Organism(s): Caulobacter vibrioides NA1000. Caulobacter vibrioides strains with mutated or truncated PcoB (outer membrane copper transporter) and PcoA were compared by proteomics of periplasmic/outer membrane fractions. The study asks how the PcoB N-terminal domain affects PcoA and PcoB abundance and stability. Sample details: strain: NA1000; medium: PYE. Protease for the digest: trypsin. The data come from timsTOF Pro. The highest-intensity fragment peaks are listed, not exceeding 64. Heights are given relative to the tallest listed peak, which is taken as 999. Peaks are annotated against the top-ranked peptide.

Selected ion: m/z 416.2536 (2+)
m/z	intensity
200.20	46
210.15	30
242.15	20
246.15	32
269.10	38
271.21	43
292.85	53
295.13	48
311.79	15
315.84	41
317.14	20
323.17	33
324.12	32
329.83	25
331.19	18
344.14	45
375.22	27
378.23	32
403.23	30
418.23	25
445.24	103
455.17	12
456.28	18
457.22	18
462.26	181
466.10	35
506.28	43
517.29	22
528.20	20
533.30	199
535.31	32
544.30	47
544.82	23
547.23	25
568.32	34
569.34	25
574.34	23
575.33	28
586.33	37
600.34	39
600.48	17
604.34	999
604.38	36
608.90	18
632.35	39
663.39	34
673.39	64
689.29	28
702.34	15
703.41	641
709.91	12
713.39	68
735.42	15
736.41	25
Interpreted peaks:
int VAA: 242.15
a3: 271.21
int AASS: 317.14
y4-17: 445.24
y4: 462.26
y5: 533.30
y6-18: 586.33
y6: 604.34
y7: 703.41
Likeliest peptide: KVAASSLR
How sure: 0.99
Next best: none in contention
Chemical formula: C35H66N12O11 | Precursor error: -5.7 ppm | From protein: Elongation factor P (efp, B8H1A0) | Order not shown by the fragments: S5-R8